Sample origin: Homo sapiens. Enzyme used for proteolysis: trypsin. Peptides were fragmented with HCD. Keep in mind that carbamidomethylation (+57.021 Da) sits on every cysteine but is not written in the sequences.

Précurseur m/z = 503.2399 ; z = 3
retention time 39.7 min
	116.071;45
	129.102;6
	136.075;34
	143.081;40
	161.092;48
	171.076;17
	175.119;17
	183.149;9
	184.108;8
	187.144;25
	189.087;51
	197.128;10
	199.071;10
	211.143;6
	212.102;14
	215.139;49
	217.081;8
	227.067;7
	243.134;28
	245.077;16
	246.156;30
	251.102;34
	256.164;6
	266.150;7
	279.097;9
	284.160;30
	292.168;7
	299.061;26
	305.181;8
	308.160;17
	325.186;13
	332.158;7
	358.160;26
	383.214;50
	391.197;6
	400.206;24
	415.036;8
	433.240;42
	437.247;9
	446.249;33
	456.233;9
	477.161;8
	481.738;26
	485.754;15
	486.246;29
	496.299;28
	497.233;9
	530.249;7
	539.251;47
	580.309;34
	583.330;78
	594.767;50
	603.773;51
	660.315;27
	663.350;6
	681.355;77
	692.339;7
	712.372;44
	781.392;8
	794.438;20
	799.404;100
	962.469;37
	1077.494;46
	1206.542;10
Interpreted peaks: y1 +R 175.119 | y2 +A 246.156 | y3 +H 383.214 | y4 +L 496.299 | y5 +S 583.330 | y5^2+ 292.168 | y6 +Q(+0.98) 712.372 | y7 +S 799.404 | y7^2+ 400.206 | y8 +Y 962.469 | y8^2+ 481.738 | y9 +D 1077.494 | y9^2+ 539.251 | y10 +E 1206.542 | y10^2+ 603.773 | y11^2+ +L 660.315 | b2 +ST 189.087 | y7-H2O 781.392 | y7-H2O^2+ 391.197 | y9-H2O^2+ 530.249 | y10-H2O^2+ 594.767 | b2-H2O 171.076 | b3-H2O 284.160 | a2 161.092 | p-H2O^3+ 497.233 | internal-TL-CO 187.144 | internal-TL-H2O 197.128 | internal-SQ(+0.98)-H2O 199.071 | internal-TL 215.139 | internal-SQ(+0.98) 217.081 | internal-ED-H2O 227.067 | internal-LE 243.134 | internal-ED 245.077 | internal-YS 251.102 | internal-DY 279.097 | internal-LED 358.160 | imm. Y 136.075
Suggested sequence: STLEDYSQ(+0.98)SLHAR - near certain
Molecular formula: C63H98N18O25
Explained intensity: 68%
Source protein: Oxidative stress-responsive serine-rich protein 1 (OSER1, Q9NX31)
Position in protein: 232-244